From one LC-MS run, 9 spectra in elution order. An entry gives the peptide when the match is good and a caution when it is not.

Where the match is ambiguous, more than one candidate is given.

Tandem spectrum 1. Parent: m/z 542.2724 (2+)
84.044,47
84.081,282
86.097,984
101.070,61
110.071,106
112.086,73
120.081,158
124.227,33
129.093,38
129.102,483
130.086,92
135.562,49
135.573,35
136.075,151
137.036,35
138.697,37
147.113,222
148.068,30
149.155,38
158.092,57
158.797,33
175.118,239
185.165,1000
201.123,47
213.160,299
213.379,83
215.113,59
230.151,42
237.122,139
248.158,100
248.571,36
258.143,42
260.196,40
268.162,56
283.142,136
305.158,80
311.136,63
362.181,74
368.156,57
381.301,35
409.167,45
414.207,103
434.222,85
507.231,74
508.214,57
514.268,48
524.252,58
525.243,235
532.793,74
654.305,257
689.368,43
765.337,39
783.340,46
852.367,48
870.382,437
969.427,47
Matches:
#1 LVSEGYGETK isolated at M+1, probability 99%
Calculated monoisotopic mass: 1081.5292 Da; Bond coverage: 7 of 9; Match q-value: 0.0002
Peak identities: {"84.044": "imm E-H2O", "84.081": "imm K-NH3", "86.097": "imm L/I", "129.102": "y1-H2O", "130.086": "y1-NH3", "136.075": "imm Y", "147.113": "y1", "185.165": "a2", "213.160": "b2", "230.151": "y2-H2O", "248.158": "y2", "434.222": "y4", "654.305": "y6", "765.337": "y7-H2O", "783.340": "y7", "852.367": "y8-H2O", "870.382": "y8", "969.427": "y9"}

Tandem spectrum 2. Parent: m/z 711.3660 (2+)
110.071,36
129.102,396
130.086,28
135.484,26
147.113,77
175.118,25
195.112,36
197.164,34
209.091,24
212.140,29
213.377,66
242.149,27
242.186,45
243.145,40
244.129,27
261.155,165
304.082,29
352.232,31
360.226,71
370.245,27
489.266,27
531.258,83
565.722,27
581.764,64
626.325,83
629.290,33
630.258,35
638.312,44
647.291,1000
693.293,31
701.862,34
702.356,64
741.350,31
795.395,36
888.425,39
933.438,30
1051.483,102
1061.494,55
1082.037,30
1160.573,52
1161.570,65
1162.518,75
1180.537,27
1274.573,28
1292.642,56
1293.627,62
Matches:
#1 KLQYFDHEVNK isolated at M+1, probability 99%
Calculated monoisotopic mass: 1419.7147 Da; Bond coverage: 10 of 10; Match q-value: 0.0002
Peak identities: {"110.071": "imm H", "129.102": "y1-H2O", "130.086": "y1-NH3", "147.113": "y1", "242.149": "int. LQ", "242.186": "b2", "243.145": "y2-H2O", "244.129": "y2-NH3", "261.155": "y2", "352.232": "b3-H2O", "360.226": "y3", "370.245": "b3", "489.266": "y4", "531.258": "b8^2", "581.764": "y9-NH3^2", "626.325": "y5", "629.290": "b10-NH3^2", "638.312": "y10-NH3^2", "701.862": "prec-H2O^2", "702.356": "prec-NH3^2", "741.350": "y6", "795.395": "b6", "888.425": "y7", "1051.483": "y8", "1061.494": "b8", "1160.573": "b9", "1161.570": "b9 iso1", "1162.518": "y9-NH3", "1292.642": "y10"}

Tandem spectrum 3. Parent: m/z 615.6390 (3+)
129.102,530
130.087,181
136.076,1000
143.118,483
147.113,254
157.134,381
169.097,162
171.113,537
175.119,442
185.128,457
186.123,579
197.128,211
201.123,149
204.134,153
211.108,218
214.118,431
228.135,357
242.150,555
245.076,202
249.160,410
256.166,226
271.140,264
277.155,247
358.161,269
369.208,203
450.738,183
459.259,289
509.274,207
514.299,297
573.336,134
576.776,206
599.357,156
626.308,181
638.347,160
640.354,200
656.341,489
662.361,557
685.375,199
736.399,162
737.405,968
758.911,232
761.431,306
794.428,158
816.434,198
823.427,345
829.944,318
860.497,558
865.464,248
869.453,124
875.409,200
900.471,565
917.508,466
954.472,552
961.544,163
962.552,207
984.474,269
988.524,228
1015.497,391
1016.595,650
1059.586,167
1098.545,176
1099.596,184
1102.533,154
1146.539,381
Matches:
#1 VQEDLLMDYPSHQLR isolated at M+1, probability 99%
Calculated monoisotopic mass: 1842.8934 Da; Bond coverage: 7 of 14; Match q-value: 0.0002
Peak identities: {"136.076": "imm Y", "175.119": "y1", "211.108": "b2-NH3", "228.135": "b2", "358.161": "int. EDL", "369.208": "y6^2", "450.738": "y7^2", "640.354": "y5", "737.405": "y6", "900.471": "y7", "1015.497": "y8", "1146.539": "y9"}

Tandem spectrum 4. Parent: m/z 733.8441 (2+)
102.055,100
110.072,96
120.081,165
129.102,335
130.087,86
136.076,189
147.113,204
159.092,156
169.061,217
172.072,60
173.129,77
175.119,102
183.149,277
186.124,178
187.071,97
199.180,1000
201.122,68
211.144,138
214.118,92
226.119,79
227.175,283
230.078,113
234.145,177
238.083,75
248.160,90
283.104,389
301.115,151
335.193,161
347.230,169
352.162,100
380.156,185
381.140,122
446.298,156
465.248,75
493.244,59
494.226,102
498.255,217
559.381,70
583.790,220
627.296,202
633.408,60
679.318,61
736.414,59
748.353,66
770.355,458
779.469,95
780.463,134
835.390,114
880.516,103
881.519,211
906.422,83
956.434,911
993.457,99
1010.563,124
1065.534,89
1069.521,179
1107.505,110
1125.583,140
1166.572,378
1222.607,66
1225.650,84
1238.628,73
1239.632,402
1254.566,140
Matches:
#1 EGNPLWE(+14.02)EYSTK, probability 85%
Calculated monoisotopic mass: 1465.6725 Da; Bond coverage: 10 of 11; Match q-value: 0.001
Peak identities: {"102.055": "a1", "129.102": "y1-H2O", "130.087": "y1-NH3", "136.076": "imm Y", "147.113": "y1", "159.092": "imm W", "169.061": "b2-H2O", "172.072": "int. GN", "183.149": "int. PL-CO", "187.071": "b2", "211.144": "int. PL", "248.160": "y2", "283.104": "b3-H2O", "301.115": "b3", "335.193": "y3", "380.156": "b4-H2O", "381.140": "b4-NH3", "493.244": "b5-H2O", "494.226": "b5-NH3", "498.255": "y4", "583.790": "y9^2", "627.296": "y5", "679.318": "b6-H2O", "770.355": "y6", "956.434": "y7", "1069.521": "y8", "1166.572": "y9"}

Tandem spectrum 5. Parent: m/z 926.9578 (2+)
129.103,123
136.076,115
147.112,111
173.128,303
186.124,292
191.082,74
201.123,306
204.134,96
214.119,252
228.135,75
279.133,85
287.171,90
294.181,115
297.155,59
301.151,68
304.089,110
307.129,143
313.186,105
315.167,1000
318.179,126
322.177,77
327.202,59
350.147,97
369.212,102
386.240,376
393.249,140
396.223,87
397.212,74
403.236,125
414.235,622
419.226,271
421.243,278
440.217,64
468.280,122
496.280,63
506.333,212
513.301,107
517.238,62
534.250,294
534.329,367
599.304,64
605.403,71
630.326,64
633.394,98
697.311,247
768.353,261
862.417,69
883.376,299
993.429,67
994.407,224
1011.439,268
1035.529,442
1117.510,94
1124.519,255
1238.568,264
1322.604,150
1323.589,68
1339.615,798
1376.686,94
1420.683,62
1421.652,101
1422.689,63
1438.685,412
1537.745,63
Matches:
#1 SLNVVTNLQDAYDTNGK isolated at M+1, probability 99%
Calculated monoisotopic mass: 1850.9010 Da; Bond coverage: 15 of 16; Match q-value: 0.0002
Peak identities: {"129.103": "y1-H2O", "136.076": "imm Y", "147.112": "y1", "173.128": "a2", "186.124": "y2-H2O", "201.123": "b2", "204.134": "y2", "214.119": "int. NV", "228.135": "int. LN", "287.171": "a3", "297.155": "b3-H2O", "301.151": "y3-NH3", "313.186": "int. NVV", "315.167": "b3", "318.179": "y3", "327.202": "int. LNV", "386.240": "a4", "396.223": "b4-H2O", "397.212": "b4-NH3", "414.235": "b4", "419.226": "y4", "496.280": "b5-NH3", "513.301": "b5", "534.250": "y5", "697.311": "y6", "768.353": "y7", "883.376": "y8", "993.429": "y9-H2O", "994.407": "y9-NH3", "1011.439": "y9", "1124.519": "y10", "1238.568": "y11", "1322.604": "y12-NH3", "1339.615": "y12", "1420.683": "y13-H2O", "1421.652": "y13-NH3", "1438.685": "y13", "1537.745": "y14"}

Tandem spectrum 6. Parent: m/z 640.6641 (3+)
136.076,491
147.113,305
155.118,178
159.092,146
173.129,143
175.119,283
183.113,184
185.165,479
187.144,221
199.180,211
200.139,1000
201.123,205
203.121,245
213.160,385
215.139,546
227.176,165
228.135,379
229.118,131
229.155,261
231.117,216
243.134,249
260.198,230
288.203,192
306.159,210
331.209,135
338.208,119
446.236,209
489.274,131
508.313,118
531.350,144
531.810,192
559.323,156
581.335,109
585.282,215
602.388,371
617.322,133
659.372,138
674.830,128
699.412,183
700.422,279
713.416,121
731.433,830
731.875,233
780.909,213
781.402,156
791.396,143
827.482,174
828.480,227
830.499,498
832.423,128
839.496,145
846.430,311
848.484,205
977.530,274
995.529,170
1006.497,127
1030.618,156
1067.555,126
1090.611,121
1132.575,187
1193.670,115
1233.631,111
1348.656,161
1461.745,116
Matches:
#1 NIMVLDTSEEKLEELR isolated at M+1, probability 98%
Calculated monoisotopic mass: 1917.9717 Da; Bond coverage: 9 of 15; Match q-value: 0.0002
Peak identities: {"175.119": "y1", "200.139": "a2", "228.135": "b2", "288.203": "y2", "617.322": "y10^2", "659.372": "y5", "674.830": "y11^2", "780.909": "y13^2", "846.430": "y14^2", "1132.575": "y9", "1233.631": "y10", "1348.656": "y11", "1461.745": "y12"}

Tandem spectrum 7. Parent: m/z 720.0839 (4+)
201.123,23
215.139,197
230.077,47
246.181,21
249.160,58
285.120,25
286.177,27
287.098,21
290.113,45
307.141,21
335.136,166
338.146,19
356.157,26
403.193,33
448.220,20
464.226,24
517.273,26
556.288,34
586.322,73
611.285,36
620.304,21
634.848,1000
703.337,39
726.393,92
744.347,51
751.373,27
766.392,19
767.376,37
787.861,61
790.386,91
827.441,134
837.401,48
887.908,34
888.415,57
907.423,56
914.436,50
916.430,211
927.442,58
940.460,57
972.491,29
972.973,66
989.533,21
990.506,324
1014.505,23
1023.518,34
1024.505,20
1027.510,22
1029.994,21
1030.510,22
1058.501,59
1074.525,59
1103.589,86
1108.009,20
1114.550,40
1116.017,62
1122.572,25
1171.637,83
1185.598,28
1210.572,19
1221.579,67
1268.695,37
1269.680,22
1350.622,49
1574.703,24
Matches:
#1 TLAN(+0.98)GGMDGNIGTVSHEFFHSWNVER isolated at M+1, probability 80%
#2 TLANGGMDGNIGTVSHEFFHSWNVER isolated at M+2, probability 5%
Peak identities for the leading candidate: {"215.139": "b2", "230.077": "int. N(+0.98)GG", "286.177": "b3", "287.098": "int. DGN", "464.226": "y7^2", "517.273": "y4", "744.347": "y11^2", "787.861": "y12^2", "790.386": "y6", "837.401": "y13^2", "907.423": "y15-H2O^2", "916.430": "y15^2", "927.442": "y7", "972.973": "y16^2", "1029.994": "y17^2", "1058.501": "y18^2", "1074.525": "y8", "1116.017": "y19^2", "1221.579": "y9", "1350.622": "y10", "1574.703": "y12"}

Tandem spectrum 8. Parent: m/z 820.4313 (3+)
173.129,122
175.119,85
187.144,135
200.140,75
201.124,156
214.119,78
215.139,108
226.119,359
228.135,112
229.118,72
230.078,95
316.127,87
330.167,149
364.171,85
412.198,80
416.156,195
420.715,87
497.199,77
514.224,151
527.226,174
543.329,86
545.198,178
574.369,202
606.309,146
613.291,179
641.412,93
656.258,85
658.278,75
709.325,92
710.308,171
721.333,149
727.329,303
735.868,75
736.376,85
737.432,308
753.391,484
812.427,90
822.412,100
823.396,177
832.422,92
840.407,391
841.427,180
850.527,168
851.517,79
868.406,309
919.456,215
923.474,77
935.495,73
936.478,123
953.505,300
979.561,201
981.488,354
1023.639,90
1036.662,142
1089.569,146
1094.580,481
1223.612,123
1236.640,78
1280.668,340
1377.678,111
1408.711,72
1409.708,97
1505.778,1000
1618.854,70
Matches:
#1 TVNFGIIYGVSAFGLSNQTNLSR isolated at M+1, probability 80%
Peak identities: {"173.129": "a2", "175.119": "y1", "201.124": "b2", "753.391": "y21^3", "832.422": "y7", "919.456": "y8", "1089.569": "y10", "1236.640": "y11", "1377.678": "y13-NH3", "1408.711": "b14-H2O", "1409.708": "b14-NH3"}

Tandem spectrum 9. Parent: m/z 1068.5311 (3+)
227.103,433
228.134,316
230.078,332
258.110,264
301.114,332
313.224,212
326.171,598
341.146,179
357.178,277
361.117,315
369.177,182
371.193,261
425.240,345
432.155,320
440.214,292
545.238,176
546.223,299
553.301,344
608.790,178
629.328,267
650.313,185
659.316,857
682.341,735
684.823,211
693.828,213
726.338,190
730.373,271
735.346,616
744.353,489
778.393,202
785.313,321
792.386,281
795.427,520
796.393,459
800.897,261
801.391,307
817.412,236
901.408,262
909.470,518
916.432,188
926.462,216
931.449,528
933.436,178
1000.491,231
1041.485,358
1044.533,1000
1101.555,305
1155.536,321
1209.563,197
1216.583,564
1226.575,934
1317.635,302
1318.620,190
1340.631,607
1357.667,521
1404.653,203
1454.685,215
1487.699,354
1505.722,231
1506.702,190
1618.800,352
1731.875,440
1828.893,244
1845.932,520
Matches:
#1 KIASNDTSNLGDTSTLLNPEVVQEIMDNAL isolated at M+1, probability 98%
Calculated monoisotopic mass: 3201.5711 Da; Bond coverage: 15 of 29; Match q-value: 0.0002
Peak identities: {"227.103": "int. PE", "228.134": "int. NL", "230.078": "int. ND", "258.110": "int. QE", "301.114": "int. DNA", "313.224": "b3", "326.171": "int. PEV", "341.146": "int. NPE", "357.178": "b7-NH3^2", "361.117": "int. MDN", "371.193": "int. QEI", "425.240": "int. PEVV", "432.155": "int. MDNA", "440.214": "int. NPEV", "545.238": "y5-H2O", "546.223": "y5-NH3", "553.301": "int. PEVVQ", "608.790": "b12^2", "629.328": "b6", "650.313": "b13-H2O^2", "659.316": "b13^2", "682.341": "int. PEVVQE", "693.828": "b14-H2O^2", "730.373": "b7", "744.353": "b15-H2O^2", "800.897": "b16-H2O^2", "801.391": "b16-NH3^2", "817.412": "b8", "931.449": "b9", "933.436": "y8", "1044.533": "b10", "1101.555": "b11", "1216.583": "b12", "1317.635": "b13", "1340.631": "y12-NH3", "1357.667": "y12", "1404.653": "b14", "1454.685": "y13-NH3", "1487.699": "b15-H2O", "1505.722": "b15", "1618.800": "b16", "1731.875": "b17", "1828.893": "b18-NH3", "1845.932": "b18"}

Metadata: Biological source: Maribacter sp. MAR_2009_72. The study asks how particle-associated Maribacter strains degrade laminarin without a canonical polysaccharide utilization locus. Maribacter sp. MAR_2009_72 was grown on limiting casamino acids alone or with added laminarin, glucose or galactose, in triplicate cultures, and whole-cell proteomes were compared. Conditions of this sample: strain: MAR_2009_72 (DSM 29384); material: cells; medium: HaHa_100V with 0.3 g/L casamino acids; treatment: galactose; dose: 2 g/L; time: harvest at OD600 0.25. Proteolysis: trypsin. The peptide ions were fragmented by HCD; the mass spectrometer was Q Exactive HF.